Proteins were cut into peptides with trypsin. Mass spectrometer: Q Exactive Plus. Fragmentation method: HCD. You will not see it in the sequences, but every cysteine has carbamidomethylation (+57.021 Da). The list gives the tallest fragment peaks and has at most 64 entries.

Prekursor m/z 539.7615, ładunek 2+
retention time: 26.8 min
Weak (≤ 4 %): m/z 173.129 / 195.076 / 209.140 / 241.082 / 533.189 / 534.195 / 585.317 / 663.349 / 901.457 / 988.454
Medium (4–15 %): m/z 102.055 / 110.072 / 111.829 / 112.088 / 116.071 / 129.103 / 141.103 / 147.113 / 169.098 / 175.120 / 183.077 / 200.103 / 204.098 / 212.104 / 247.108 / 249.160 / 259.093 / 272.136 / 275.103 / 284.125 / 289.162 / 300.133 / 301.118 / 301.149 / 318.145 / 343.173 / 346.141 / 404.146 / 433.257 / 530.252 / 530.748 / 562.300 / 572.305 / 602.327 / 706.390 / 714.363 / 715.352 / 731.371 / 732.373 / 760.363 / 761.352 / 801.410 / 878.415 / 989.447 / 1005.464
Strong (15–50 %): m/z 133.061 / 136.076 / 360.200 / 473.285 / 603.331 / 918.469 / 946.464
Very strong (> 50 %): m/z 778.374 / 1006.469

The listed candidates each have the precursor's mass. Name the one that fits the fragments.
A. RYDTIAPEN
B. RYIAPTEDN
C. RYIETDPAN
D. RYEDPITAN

C, which is RYIETDPAN.

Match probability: 99%
Labelled peaks: {"b6": 778.374, "y1": 133.061, "Y immonium": 136.076, "b8": 946.464, "a8": 918.469, "y3": 301.149, "y3-NH3": 284.125, "b4": 562.300, "b6-H2O": 760.363, "E immonium": 102.055, "y2": 204.098, "b6-NH3": 761.352, "b3": 433.257, "R-NH3 immonium": 112.088, "b5": 663.349}